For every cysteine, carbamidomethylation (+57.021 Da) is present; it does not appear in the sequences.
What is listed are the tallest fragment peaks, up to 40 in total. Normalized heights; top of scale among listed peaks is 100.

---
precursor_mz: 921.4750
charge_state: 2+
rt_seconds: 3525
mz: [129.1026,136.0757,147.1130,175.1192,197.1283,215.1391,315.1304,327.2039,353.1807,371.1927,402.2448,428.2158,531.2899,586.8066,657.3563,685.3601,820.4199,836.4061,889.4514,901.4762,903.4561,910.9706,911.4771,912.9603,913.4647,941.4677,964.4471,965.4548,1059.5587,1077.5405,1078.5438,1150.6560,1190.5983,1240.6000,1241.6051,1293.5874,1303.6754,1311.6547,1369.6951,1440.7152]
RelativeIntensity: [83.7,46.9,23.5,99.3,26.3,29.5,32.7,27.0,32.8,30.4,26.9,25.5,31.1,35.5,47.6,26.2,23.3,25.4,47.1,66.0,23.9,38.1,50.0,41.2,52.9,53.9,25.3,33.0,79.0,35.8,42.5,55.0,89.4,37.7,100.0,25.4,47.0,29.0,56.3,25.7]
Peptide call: S[+27.9949]QALLERDGLAEEVQR (prob. 25%); or [+27.9949]-SQALLERDGLAEEVQR (prob. 10%)
The fragments leave the site open.
Observed mass: 1840.935 Da
Matched peaks, assuming the first: 175.1192 (y1 +R); 402.2448 (y3 +VQ); 531.2899 (y4 +E); 901.4762 (y8); 586.8066 (y10²⁺ +RD); 315.1304 (b3 +S[+27.9949]QA); 428.2158 (b4 +L); 941.4677 (b8); 1311.6547 (b12); 912.9603 (precursor-NH3²⁺); 371.1927 (internal GLAE); 913.4647 (precursor-NH3²⁺ iso1)

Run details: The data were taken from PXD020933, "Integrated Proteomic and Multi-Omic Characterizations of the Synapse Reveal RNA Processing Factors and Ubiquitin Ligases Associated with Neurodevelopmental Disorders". Species in the dataset: Homo sapiens and Mus musculus. PSD fractionation (sucrose/Triton/deoxycholate) or antibody immunoprecipitation from cortex lysate; SDS-PAGE, gel slices trypsin-digested, peptides extracted, stage-tip desalting; nanoLC (EASY-nLC1200) on Q Exactive Plus Orbitrap. Protease used: trypsin. Fragmentation used: HCD.